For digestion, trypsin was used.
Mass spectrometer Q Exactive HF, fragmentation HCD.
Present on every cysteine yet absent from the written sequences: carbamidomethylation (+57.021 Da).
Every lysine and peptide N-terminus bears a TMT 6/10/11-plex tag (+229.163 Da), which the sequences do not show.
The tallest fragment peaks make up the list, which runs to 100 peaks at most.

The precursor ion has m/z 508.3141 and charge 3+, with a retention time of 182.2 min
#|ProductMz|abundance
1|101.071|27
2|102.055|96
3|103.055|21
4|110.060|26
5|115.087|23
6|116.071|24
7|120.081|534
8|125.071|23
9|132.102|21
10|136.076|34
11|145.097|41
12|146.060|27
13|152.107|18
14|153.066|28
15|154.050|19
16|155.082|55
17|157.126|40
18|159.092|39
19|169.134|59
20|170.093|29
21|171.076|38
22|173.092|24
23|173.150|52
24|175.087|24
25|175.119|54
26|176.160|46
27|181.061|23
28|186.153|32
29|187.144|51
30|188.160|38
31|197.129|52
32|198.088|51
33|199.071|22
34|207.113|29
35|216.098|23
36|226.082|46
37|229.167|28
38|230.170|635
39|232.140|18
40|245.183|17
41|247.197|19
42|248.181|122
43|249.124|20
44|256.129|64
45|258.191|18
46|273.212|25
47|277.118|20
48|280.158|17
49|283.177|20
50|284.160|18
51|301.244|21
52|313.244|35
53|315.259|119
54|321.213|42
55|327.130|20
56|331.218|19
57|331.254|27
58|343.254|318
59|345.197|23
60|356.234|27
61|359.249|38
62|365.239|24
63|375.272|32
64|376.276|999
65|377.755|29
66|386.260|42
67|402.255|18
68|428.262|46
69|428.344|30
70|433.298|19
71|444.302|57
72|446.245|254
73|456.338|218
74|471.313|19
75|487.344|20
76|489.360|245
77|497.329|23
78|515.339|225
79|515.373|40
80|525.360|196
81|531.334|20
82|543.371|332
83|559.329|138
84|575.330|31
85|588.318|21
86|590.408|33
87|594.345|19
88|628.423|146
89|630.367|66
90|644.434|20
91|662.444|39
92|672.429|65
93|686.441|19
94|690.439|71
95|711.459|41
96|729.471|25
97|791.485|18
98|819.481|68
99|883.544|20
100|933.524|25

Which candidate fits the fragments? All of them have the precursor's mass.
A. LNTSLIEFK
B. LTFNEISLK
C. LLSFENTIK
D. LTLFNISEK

Result: C, LLSFENTIK.

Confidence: 99%
Labelled peaks: imm(E) at 102.06, imm(F) at 120.08, int. NT-H2O at 198.09, int. NT at 216.10, cleaved tag at 230.17, y2^2+ at 245.18, int. FE-CO at 249.12, int. FE at 277.12, a1 at 315.26, b1 at 343.25, y1-NH3 at 359.25, y1 at 376.28, a2 at 428.34, b2 at 456.34, y2 at 489.36, a3 at 515.37, b3-H2O at 525.36, b3 at 543.37, y3 at 590.41, a4 at 662.44, b4-H2O at 672.43, y4-H2O at 686.44, b4 at 690.44, a5 at 791.49, b5 at 819.48, b6 at 933.52